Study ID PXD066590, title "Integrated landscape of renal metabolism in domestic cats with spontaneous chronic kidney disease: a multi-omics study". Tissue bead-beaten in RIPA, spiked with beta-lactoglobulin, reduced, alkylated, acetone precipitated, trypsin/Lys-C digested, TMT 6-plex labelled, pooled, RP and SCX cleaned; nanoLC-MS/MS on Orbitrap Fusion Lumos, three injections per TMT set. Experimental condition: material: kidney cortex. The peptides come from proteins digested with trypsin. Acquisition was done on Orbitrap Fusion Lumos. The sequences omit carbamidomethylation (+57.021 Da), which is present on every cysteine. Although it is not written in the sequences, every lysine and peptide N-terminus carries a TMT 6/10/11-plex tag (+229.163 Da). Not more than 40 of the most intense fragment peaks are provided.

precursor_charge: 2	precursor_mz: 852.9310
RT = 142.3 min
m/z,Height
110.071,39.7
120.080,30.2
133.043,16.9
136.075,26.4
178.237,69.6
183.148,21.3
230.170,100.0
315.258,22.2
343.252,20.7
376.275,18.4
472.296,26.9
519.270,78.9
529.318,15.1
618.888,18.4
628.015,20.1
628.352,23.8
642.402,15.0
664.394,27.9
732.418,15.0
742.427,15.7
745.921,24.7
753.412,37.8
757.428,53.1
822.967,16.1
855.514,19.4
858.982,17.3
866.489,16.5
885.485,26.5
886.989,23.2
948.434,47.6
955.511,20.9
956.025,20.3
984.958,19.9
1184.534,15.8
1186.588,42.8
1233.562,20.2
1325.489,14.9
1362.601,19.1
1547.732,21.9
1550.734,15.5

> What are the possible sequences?
LEGLDAGWDALCR
Certainty: very high

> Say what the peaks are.
519.270 y(4), 948.434 y(8), 1233.562 y(11), 1362.601 y(12), 343.252 b(1), 472.296 b(2), 529.318 b(3), 642.402 b(4), 757.428 b(5), 885.485 b(7), 1186.588 b(9), 315.258 a(1), 133.043 C(cam) immonium, 230.170 cleaved tag

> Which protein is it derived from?
Spectrin beta chain (SPTB, A0ABI8ABE0), residues 1143 to 1155.